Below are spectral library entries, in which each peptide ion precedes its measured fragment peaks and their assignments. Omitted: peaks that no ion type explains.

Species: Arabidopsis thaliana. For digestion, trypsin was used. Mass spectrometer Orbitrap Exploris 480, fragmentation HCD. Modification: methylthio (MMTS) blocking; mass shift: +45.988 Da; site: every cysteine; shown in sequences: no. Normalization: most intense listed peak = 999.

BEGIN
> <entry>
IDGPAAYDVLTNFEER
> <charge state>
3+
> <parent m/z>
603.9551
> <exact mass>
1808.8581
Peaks
120.081,162 = Imm-F
136.076,265 = Imm-Y
155.082,49 = internal GP
175.119,148 = y1
201.124,92 = a2
215.140,84 = internal LT
216.099,81 = internal TN
226.120,91 = internal GPA
229.119,92 = b2
279.098,110 = internal YD
304.163,205 = y2
341.147,84 = internal DGPA
350.136,63 = internal AYD
433.204,131 = y3
518.227,78 = internal PAAYD
525.269,128 = b6
580.274,247 = y4
677.290,65 = y5-NH3
688.335,49 = b7
694.317,417 = y5
778.341,103 = y6-NH3
795.365,999 = y6
803.359,293 = b8
890.443,79 = y7-H2O
891.427,89 = y7-NH3
902.431,104 = b9
908.450,463 = y7
1007.517,69 = y8
1122.545,76 = y9
1267.596,50 = y10-H2O
1285.612,60 = y10
END
Assignment confidence: strong, 90%

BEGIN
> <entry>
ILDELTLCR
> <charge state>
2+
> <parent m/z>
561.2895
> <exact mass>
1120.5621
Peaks
175.119,79 = y1
199.181,501 = a2
215.140,38 = internal LT
227.176,123 = b2
229.119,40 = internal LD
245.078,53 = internal DE
307.090,37 = y2-NH3
324.117,26 = y2
342.203,70 = b3
358.162,78 = internal LDE
437.201,54 = y3
459.210,29 = internal DELT
471.246,25 = b4
538.249,194 = y4
651.333,191 = y5
762.366,29 = y6-H2O
780.376,255 = y6
877.394,35 = y7-H2O
878.373,28 = y7-NH3
895.403,999 = y7
990.474,25 = y8-H2O
1008.488,349 = y8
END
Assignment confidence: very strong, 99%